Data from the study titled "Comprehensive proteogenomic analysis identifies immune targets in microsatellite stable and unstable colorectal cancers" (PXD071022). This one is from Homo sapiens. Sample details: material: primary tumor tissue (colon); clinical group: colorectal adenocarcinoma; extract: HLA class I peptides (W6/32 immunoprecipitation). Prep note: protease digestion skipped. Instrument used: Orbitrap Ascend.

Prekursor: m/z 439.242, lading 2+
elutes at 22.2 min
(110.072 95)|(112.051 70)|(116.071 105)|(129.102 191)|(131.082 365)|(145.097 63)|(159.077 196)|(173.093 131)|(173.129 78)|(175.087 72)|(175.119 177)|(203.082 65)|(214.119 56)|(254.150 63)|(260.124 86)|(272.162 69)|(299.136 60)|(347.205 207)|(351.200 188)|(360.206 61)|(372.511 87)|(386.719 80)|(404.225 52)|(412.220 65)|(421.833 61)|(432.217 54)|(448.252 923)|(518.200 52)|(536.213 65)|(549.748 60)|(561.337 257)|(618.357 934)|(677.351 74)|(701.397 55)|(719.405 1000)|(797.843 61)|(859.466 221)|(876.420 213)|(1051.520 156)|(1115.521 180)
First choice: SATGLTATR
P(correct): 99%
Next best: none close
Mods: none; Molecular formula: C35H64N12O14; Source protein: Leucine-rich repeat and fibronectin type-III domain-containing protein 3 (LRFN3, Q9BTN0); Protein positions: 503-511; Protein's organism: Homo sapiens
Assignments:
(110.072 95) [unassigned]|(112.051 70) [unassigned]|(116.071 105) [unassigned]|(129.102 191) [unassigned]|(131.082 365) [a2]|(145.097 63) [int. AT-CO]|(159.077 196) [b2]|(173.093 131) [int. AT]|(173.129 78) [unassigned]|(175.087 72) [unassigned]|(175.119 177) [y1]|(203.082 65) [unassigned]|(214.119 56) [unassigned]|(254.150 63) [int. TGL-H2O]|(260.124 86) [b3]|(272.162 69) [int. TGL]|(299.136 60) [b4-H2O]|(347.205 207) [y3]|(351.200 188) [y7-H2O++]|(360.206 61) [y7++]|(372.511 87) [unassigned]|(386.719 80) [y8-H2O++]|(404.225 52) [unassigned]|(412.220 65) [b5-H2O]|(421.833 61) [unassigned]|(432.217 54) [unassigned]|(448.252 923) [y4]|(518.200 52) [unassigned]|(536.213 65) [unassigned]|(549.748 60) [unassigned]|(561.337 257) [y5]|(618.357 934) [y6]|(677.351 74) [unassigned]|(701.397 55) [y7-H2O]|(719.405 1000) [y7]|(797.843 61) [unassigned]|(859.466 221) [unassigned]|(876.420 213) [unassigned]|(1051.520 156) [unassigned]|(1115.521 180) [unassigned]